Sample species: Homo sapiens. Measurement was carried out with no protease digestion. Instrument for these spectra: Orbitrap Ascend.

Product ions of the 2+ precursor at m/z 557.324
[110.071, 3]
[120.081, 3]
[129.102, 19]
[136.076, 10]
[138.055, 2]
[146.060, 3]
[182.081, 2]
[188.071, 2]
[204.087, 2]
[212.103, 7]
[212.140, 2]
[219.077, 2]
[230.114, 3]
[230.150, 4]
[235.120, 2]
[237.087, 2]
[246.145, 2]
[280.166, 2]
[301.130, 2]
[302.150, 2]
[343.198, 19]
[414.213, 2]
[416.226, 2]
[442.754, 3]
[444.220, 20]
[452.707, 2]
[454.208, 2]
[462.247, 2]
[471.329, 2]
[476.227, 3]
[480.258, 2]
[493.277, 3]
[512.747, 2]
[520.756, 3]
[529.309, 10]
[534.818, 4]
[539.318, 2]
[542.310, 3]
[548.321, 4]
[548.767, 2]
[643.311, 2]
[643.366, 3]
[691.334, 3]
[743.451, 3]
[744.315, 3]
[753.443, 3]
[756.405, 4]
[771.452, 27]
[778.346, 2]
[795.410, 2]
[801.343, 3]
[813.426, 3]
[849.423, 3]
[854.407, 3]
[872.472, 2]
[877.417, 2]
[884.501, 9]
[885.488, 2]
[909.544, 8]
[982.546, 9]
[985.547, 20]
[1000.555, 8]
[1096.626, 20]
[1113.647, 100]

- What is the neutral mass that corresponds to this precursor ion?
  The calculation (m/z − 1.00728) × 2 returns 1112.633 Da.

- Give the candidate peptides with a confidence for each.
  KTKIYHPNI 99%

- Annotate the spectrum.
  {"Imm-H": 110.071, "Imm-Y": 136.076, "b2-H2O": 212.140, "b2": 230.150, "y2": 246.145, "y3": 343.198, "internal IYH": 414.213, "y7 2+": 442.754, "y4-H2O": 462.247, "b4": 471.329, "y4": 480.258, "y8 2+": 493.277, "internal KIYH": 542.310, "parent-H2O 2+": 548.321, "b6-H2O": 753.443, "y6": 756.405, "b6": 771.452, "y7": 884.501, "b8": 982.546, "y8": 985.547, "parent": 1113.647}

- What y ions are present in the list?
  y2, y3, y4, y6, y7 and y8.

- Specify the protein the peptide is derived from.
  Ubiquitin-conjugating enzyme E2 L3 (UBE2L3, P68036), residues 71 to 79 (shared; other genes: 1).

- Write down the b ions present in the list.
  b2, b4, b6 and b8.

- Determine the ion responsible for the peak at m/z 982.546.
  m/z 982.546 is identified as b8, representing the first 8 residues (KTKIYHPN), charge 1+.